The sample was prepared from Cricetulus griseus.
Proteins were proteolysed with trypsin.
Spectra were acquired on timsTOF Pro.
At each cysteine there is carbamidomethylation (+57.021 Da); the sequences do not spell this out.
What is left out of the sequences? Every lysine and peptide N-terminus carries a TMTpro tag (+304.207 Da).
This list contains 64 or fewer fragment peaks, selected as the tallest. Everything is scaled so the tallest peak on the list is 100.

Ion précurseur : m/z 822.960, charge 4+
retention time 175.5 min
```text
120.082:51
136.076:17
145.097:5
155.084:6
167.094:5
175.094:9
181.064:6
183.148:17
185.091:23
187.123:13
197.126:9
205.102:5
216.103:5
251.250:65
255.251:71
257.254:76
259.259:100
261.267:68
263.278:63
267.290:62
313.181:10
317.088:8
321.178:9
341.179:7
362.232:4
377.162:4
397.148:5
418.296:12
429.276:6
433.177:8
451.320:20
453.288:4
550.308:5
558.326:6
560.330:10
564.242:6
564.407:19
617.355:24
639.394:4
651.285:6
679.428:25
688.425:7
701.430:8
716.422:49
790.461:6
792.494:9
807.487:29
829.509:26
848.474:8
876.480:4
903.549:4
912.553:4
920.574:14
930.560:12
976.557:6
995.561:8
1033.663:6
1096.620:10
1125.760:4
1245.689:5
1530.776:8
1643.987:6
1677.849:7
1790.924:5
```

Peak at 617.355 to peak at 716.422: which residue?
A difference of 99.067 is observed; it matches valine (V), residue mass 99.068.

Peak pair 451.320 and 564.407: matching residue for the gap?
The separation is 113.087, consistent with leucine or isoleucine (L/I) at residue mass 113.084.

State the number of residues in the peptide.
A total of 25 residues.

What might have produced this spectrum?
- GPTGVITTTMTDSFLTSQLLLQDLK (99%)

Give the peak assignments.
451.320	y1
564.407	y2
679.428	y3
807.487	y4
920.574	y5
1033.663	y6
362.232	b1
560.330	b3
617.355	b4
716.422	b5
829.509	b6
930.560	b7
790.461	y4-NH3
903.549	y5-NH3
912.553	b7-H2O
1245.689	b10-H2O
688.425	a5
120.082	immonium F

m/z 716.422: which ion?
It is b5 at m/z 716.422: the first 5 residues (GPTGV), charge 1+.

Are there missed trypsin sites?
No missed cleavages.

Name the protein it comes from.
NADPH:adrenodoxin oxidoreductase, mitochondrial (Fdxr, A0A8C2LAK7), residues 404 to 428; the same sequence is also encoded elsewhere (other genes: 1).

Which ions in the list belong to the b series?
b1, b3, b4, b5, b6 and b7.